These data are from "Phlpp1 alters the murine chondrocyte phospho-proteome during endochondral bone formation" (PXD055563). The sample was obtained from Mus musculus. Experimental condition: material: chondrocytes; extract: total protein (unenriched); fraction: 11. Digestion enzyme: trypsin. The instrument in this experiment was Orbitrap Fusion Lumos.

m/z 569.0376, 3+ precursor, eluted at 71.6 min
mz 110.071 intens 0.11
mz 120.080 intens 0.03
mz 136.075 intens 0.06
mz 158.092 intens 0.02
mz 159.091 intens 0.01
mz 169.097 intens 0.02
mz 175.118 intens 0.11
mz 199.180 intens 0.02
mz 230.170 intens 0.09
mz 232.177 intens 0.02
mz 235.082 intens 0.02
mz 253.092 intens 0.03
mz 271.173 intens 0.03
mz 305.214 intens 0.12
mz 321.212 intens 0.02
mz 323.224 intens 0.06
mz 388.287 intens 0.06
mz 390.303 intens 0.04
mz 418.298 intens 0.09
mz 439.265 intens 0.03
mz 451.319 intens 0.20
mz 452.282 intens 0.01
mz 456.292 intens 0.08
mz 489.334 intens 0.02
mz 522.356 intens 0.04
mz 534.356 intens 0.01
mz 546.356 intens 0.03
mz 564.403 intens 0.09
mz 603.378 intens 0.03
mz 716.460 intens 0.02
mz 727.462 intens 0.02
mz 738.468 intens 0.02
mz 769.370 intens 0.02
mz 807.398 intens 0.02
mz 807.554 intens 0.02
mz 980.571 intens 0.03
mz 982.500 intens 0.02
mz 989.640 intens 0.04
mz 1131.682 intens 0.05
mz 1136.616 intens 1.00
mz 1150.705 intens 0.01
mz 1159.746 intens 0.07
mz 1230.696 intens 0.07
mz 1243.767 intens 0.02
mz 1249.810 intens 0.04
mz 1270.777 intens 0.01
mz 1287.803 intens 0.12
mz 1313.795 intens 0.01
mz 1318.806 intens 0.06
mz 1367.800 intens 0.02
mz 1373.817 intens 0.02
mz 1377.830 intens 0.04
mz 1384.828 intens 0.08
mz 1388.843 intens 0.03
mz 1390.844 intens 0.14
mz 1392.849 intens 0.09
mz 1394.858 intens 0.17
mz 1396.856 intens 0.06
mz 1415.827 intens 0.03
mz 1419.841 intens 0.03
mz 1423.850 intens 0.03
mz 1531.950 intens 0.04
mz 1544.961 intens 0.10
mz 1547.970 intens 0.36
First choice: (tmtpro)-IQGITK(tmtpro)PAIR
Match confidence: secure, 99%
Monoisotopic mass: 1704.0907 Da
Precursor error: +0.1 ppm
Matched intensity: 20%
Precursor neutral mass: 1704.091 Da
Termini: one end was not made by the enzyme
Residues whose order the peaks leave open: T5-K6, P7-I9
Explained peaks: y1-NH3 (158.092), y1 (175.118), y2-NH3 (271.173), intact tag (305.214), a1 (390.303), b1 (418.298), y4-NH3 (439.265), y4 (456.292), b2 (546.356), b3 (603.378), b4 (716.460), y6 (989.640), y8 (1159.746), b6 (1249.810), y9-NH3 (1270.777), y9 (1287.803)